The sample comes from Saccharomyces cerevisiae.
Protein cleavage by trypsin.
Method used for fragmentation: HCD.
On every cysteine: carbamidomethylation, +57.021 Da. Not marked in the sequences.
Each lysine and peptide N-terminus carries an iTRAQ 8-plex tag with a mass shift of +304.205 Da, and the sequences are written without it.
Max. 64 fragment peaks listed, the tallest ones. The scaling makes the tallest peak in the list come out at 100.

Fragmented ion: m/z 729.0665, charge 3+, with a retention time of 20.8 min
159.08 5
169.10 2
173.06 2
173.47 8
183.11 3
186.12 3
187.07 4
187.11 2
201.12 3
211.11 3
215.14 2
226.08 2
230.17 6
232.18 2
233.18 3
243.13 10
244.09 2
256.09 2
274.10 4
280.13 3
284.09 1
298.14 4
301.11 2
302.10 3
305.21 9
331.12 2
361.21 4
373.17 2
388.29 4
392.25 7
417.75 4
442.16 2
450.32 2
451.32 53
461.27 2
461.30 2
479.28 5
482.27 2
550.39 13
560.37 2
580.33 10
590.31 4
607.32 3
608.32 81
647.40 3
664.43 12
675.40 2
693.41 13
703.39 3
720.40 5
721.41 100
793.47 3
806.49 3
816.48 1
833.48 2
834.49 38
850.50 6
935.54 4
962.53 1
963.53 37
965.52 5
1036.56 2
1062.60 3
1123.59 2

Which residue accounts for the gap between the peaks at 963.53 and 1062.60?
The spacing of 99.07 matches valine (V), whose residue mass is 99.07.

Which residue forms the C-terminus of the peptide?
Lysine, K.

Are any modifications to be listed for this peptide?
Negative.

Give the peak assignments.
mz,ion
451.32,y1 +K
550.39,y2 +V
664.43,y3 +N
793.47,y4 +E
850.50,y5 +G
965.52,y6 +D
1036.56,y7 +A
1123.59,y8 +S
392.25,b1 +S
479.28,b2 +S
608.32,b3 +E
721.41,b4 +I
834.49,b5 +L
963.53,b6 +E
1062.60,b7 +V
647.40,y3-NH3
833.48,y5-NH3
461.27,b2-H2O
590.31,b3-H2O
703.39,b4-H2O
816.48,b5-H2O
580.33,a3
693.41,a4
806.49,a5
935.54,a6
159.08,int. SA
169.10,int. VS-H2O
173.06,int. DG
187.07,int. AD
187.11,int. VS
215.14,int. EI-CO
226.08,int. EN-H2O
243.13,int. EI
244.09,int. EN
256.09,int. SAD-H2O
274.10,int. SAD
284.09,int. DGE-H2O
301.11,int. GEN
302.10,int. DGE
331.12,int. SADG
373.17,int. VSAD
305.21,tag ion

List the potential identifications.
SSEILEVSADGENVK
How sure: 99%

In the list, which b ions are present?
b1, b2, b3, b4, b5, b6 and b7.

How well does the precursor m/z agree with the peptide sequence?
m/z calculated: 729.0651. Resulting error: +1.9 ppm.